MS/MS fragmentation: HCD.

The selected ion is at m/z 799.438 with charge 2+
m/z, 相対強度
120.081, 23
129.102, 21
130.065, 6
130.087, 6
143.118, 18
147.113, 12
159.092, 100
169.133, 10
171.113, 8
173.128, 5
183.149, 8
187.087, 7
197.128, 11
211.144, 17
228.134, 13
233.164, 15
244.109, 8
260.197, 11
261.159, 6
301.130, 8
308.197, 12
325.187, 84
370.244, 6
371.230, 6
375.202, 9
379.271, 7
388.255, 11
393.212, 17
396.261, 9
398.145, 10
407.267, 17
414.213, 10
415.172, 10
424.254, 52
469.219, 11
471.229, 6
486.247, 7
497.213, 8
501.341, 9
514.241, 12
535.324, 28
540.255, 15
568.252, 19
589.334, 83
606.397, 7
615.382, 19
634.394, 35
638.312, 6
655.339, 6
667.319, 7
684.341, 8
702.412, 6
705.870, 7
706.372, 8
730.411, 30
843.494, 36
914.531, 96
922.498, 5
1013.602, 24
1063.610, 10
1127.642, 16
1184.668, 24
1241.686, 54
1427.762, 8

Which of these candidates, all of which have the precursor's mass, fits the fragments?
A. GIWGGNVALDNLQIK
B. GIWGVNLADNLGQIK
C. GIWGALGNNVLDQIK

A

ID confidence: almost certain, 99%
Assignments: 147.113 [y1 +K]; 260.197 [y2 +I]; 388.255 [y3 +Q]; 501.341 [y4 +L]; 615.382 [y5 +N]; 730.411 [y6 +D]; 843.494 [y7 +L]; 914.531 [y8 +A]; 1013.602 [y9 +V]; 1127.642 [y10 +N]; 1184.668 [y11 +G]; 1241.686 [y12 +G]; 1427.762 [y13 +W]; 171.113 [b2 +GI]; 414.213 [b4 +WG]; 684.341 [b7 +GNV]; 129.102 [y1-H2O]; 130.087 [y1-NH3]; 370.244 [y3-H2O]; 371.230 [y3-NH3]; 705.870 [y13-NH3++]; 568.252 [b6-NH3]; 667.319 [b7-NH3]; 143.118 [a2]; 228.134 [int NL]; 244.109 [int WG]; 301.130 [int WGG]; 415.172 [int WGGN]; 159.092 [W immonium]; 706.372 [y13-NH3++ M+1]